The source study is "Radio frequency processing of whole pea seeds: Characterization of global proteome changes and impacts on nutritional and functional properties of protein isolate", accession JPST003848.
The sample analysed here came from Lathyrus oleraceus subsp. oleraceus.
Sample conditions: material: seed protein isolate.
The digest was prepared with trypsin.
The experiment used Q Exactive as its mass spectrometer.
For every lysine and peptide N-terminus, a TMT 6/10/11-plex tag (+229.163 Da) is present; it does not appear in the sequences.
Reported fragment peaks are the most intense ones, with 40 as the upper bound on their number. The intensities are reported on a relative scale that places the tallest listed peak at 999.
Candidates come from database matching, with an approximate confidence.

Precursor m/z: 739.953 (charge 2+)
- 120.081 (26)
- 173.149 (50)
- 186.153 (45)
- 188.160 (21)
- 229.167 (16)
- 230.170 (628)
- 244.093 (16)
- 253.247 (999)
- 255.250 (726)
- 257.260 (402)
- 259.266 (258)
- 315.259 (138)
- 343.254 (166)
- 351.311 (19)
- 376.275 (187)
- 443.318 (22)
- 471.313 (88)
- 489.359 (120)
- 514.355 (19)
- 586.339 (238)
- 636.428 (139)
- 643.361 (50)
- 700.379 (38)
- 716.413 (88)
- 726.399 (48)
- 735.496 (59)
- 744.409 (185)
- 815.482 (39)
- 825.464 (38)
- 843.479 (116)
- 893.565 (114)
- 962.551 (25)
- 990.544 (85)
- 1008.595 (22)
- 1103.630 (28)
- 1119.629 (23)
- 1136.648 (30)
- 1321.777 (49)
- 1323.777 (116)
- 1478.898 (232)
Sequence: LQDGTVFLK [very high, 99%]
Elemental formula: C63[13C]8H117N13[15N]2O18; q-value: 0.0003; Residues whose order the peaks leave open: none
Fragment annotation: 376.275 -> y1; 489.359 -> y2; 636.428 -> y3; 735.496 -> y4; 893.565 -> y6; 1008.595 -> y7; 1136.648 -> y8; 343.254 -> b1; 471.313 -> b2; 586.339 -> b3; 643.361 -> b4; 744.409 -> b5; 843.479 -> b6; 990.544 -> b7; 1103.630 -> b8; 1119.629 -> y8-17; 726.399 -> b5-18; 825.464 -> b6-18; 315.259 -> a1; 443.318 -> a2; 716.413 -> a5; 815.482 -> a6; 962.551 -> a7; 1478.898 -> parent; 120.081 -> imm F; 230.170 -> cleaved tag